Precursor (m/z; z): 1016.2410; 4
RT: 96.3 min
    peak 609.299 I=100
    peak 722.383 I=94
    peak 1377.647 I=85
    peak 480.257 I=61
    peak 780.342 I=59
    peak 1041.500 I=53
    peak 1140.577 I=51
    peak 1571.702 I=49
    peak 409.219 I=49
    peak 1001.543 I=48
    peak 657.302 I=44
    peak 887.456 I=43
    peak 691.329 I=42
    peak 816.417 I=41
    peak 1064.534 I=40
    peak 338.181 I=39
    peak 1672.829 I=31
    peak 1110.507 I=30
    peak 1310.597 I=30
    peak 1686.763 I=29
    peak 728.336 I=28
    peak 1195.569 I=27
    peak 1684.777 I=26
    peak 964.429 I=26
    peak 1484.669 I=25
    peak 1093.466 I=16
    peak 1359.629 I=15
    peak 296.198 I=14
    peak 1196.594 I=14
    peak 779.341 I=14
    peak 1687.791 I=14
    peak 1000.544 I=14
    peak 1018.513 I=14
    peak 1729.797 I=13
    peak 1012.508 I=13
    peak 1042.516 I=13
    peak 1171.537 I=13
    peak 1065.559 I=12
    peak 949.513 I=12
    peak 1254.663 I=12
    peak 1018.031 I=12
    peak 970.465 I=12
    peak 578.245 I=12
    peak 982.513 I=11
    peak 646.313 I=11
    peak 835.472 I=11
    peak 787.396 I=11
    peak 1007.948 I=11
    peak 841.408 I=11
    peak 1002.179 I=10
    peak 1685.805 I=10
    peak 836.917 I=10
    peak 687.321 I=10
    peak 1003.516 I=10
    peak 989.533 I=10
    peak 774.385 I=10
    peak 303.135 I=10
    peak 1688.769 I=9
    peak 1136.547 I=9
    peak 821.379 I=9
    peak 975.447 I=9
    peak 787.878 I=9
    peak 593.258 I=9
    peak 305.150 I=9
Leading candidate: RVEGYEIGSEEKPVVFTTENILSSSDMDNLIEAAYR
Certainty: 0.90
Mods: none
Calculated monoisotopic mass: 4060.9576 Da
Bond coverage: 16 of 35
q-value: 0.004
Protein: Phycobilisome rod-core linker polypeptide CpcG (cpcG, P73093)
Protein's organism: Synechocystis sp.
Peptide ends: one end was not made by the enzyme
Fragment annotation:
    peak 609.299 I=100 [y5]
    peak 722.383 I=94 [y6]
    peak 1377.647 I=85 [b12]
    peak 480.257 I=61 [y4]
    peak 780.342 I=59 [?]
    peak 1041.500 I=53 [?]
    peak 1140.577 I=51 [?]
    peak 1571.702 I=49 [y14]
    peak 409.219 I=49 [y3]
    peak 1001.543 I=48 [?]
    peak 657.302 I=44 [?]
    peak 887.456 I=43 [?]
    peak 691.329 I=42 [?]
    peak 816.417 I=41 [?]
    peak 1064.534 I=40 [y9]
    peak 338.181 I=39 [y2]
    peak 1672.829 I=31 [b15]
    peak 1110.507 I=30 [?]
    peak 1310.597 I=30 [y11]
    peak 1686.763 I=29 [?]
    peak 728.336 I=28 [?]
    peak 1195.569 I=27 [y10]
    peak 1684.777 I=26 [y15]
    peak 964.429 I=26 [?]
    peak 1484.669 I=25 [y13]
    peak 1093.466 I=16 [?]
    peak 1359.629 I=15 [b12-H2O]
    peak 296.198 I=14 [PVV internal]
    peak 1196.594 I=14 [?]
    peak 779.341 I=14 [?]
    peak 1687.791 I=14 [?]
    peak 1000.544 I=14 [?]
    peak 1018.513 I=14 [?]
    peak 1729.797 I=13 [?]
    peak 1012.508 I=13 [?]
    peak 1042.516 I=13 [?]
    peak 1171.537 I=13 [?]
    peak 1065.559 I=12 [?]
    peak 949.513 I=12 [y8]
    peak 1254.663 I=12 [?]
    peak 1018.031 I=12 [?]
    peak 970.465 I=12 [?]
    peak 578.245 I=12 [?]
    peak 982.513 I=11 [?]
    peak 646.313 I=11 [?]
    peak 835.472 I=11 [y7]
    peak 787.396 I=11 [b14++]
    peak 1007.948 I=11 [?]
    peak 841.408 I=11 [?]
    peak 1002.179 I=10 [?]
    peak 1685.805 I=10 [?]
    peak 836.917 I=10 [b15++]
    peak 687.321 I=10 [?]
    peak 1003.516 I=10 [?]
    peak 989.533 I=10 [?]
    peak 774.385 I=10 [?]
    peak 303.135 I=10 [?]
    peak 1688.769 I=9 [?]
    peak 1136.547 I=9 [?]
    peak 821.379 I=9 [?]
    peak 975.447 I=9 [?]
    peak 787.878 I=9 [?]
    peak 593.258 I=9 [?]
    peak 305.150 I=9 [y5++]

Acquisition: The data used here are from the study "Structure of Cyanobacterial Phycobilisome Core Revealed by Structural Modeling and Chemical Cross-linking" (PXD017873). The sample was prepared from Synechocystis sp. PCC 6803 substr. GT-S. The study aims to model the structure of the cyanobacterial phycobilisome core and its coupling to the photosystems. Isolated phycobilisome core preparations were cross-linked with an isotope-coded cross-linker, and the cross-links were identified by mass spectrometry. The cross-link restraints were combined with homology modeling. Conditions of this sample: treatment: BS3 chemical cross-linking. Enzyme used for proteolysis: trypsin. Acquired on Q Exactive HF.